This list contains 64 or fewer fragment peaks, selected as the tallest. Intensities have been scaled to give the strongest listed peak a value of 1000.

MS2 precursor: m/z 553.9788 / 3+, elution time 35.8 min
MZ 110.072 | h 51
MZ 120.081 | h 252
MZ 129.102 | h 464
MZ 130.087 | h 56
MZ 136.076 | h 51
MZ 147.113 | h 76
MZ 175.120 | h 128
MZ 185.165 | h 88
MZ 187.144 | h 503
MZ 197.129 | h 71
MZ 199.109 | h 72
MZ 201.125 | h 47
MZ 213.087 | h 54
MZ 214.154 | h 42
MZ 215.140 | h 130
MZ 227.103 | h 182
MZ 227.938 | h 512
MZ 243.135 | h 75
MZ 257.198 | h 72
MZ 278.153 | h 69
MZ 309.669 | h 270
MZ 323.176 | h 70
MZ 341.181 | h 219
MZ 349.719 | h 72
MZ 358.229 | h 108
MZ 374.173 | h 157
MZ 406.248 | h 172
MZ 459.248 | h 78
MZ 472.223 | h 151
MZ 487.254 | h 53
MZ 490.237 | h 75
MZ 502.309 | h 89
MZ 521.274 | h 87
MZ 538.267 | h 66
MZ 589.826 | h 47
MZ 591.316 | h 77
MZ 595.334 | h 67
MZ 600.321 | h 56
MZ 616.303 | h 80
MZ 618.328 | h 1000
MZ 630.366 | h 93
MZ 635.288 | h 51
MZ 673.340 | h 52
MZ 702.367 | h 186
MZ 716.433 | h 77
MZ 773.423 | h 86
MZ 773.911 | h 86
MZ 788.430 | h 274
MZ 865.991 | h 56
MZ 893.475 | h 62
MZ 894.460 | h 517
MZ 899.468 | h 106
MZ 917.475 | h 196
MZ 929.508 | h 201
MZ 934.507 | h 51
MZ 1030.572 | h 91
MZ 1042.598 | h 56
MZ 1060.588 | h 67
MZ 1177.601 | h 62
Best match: KKPEFLEGLPDKMK
Reliability: firm
Mods: none | Molecular formula: C76H126N18O21S | Calculated mass: 1658.9066 Da | Precursor mass error: +4.8 ppm | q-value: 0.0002 | Residues whose order the peaks leave open: P3-F5
Peak labels: 147.113 y1 | 278.153 y2 | 406.248 y3 | 521.274 y4 | 618.328 y5 | 309.669 y5^2+ | 788.430 y7 | 917.475 y8 | 459.248 y8^2+ | 1030.572 y9 | 702.367 y12^2+ | 257.198 b2 | 129.102 b2^2+ | 630.366 b5 | 929.508 b8 | 1042.598 b9 | 130.087 y1-NH3 | 600.321 y5-H2O | 899.468 y8-H2O | 199.109 internal PE-CO | 213.087 internal PD | 215.140 internal LE-CO | 227.103 internal PE | 243.135 internal LE | 341.181 internal PDK | 374.173 internal PEF | 472.223 internal PDKM | 487.254 internal PEFL | 616.303 internal PEFLE | 120.081 imm(F)

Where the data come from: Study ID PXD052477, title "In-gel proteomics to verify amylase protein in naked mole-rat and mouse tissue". Species listed for the study: Mus musculus and Heterocephalus glaber. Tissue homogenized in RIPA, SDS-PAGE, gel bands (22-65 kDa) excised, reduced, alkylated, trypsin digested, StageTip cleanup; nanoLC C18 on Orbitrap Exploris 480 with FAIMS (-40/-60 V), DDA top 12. Recorded for this sample: extract: in-gel tryptic digest. Enzyme: trypsin. Mass spectrometer Orbitrap Exploris 480, fragmentation HCD.